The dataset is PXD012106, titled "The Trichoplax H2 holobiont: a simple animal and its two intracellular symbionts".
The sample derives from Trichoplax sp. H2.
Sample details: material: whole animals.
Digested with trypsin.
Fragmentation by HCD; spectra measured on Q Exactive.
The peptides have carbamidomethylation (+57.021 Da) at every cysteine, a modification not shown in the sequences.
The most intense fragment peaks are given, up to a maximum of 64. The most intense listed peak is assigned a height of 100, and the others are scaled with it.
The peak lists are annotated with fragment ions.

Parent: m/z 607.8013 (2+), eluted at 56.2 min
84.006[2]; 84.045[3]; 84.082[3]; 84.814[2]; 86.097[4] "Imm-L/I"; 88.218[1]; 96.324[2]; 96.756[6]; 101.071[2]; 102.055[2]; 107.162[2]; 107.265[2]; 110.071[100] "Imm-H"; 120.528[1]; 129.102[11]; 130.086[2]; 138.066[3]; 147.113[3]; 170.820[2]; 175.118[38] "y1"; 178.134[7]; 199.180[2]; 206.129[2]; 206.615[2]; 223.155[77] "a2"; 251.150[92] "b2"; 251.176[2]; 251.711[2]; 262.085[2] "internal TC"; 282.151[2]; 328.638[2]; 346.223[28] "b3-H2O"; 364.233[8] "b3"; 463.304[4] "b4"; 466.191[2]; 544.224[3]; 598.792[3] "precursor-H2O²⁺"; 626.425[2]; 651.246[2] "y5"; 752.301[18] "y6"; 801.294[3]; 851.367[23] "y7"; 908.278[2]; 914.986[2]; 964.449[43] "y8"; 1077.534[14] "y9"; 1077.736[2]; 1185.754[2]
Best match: HLLVTCSNDR
ID confidence: 99%
Also possible: none
Mass error: +0.6 ppm; Explained intensity: 84%; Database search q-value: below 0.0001; Precursor neutral mass: 1213.588 Da